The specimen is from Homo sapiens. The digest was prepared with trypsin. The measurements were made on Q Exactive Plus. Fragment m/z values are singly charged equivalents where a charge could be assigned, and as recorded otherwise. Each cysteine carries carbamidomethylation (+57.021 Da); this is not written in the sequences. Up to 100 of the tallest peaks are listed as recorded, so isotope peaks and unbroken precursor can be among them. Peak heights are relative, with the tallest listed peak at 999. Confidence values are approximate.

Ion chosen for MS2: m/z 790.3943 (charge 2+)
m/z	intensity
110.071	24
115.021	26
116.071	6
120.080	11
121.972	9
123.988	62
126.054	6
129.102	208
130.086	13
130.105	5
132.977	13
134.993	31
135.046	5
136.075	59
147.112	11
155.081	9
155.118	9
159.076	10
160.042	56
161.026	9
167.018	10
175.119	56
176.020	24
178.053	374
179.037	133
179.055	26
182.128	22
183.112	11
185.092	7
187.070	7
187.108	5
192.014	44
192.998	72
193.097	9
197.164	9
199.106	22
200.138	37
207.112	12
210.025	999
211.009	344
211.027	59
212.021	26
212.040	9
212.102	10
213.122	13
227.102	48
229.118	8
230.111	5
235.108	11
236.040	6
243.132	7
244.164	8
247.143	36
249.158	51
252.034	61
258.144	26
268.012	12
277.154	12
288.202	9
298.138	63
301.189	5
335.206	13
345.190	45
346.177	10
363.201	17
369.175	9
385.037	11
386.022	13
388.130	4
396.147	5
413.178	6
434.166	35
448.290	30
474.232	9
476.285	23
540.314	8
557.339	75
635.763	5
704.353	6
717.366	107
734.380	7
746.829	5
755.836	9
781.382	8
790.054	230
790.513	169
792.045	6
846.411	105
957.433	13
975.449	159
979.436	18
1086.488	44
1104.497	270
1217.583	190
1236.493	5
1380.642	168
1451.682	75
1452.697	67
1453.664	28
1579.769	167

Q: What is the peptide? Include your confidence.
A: KAYLEEECPATLR
Confidence: 99%

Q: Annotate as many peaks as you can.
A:
136.075 → Y immonium
175.119 → y1
182.128 → b2-H2O
183.112 → b2-NH3
200.138 → b2
288.202 → y2
335.206 → a3
345.190 → b3-H2O
346.177 → b3-NH3
363.201 → b3
448.290 → a4
476.285 → b4
540.314 → y5-NH3
557.339 → y5
717.366 → y6
781.382 → prec-H2O^2+
846.411 → y7
957.433 → y8-H2O
975.449 → y8
1086.488 → y9-H2O
1104.497 → y9
1217.583 → y10
1380.642 → y11
1451.682 → y12
1452.697 → y12 isotope
1579.769 → prec

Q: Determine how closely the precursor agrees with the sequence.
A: The deviation from the calculated m/z of 790.3929 is +1.8 ppm.

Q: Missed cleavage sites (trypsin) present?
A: It contains 1, located after K1.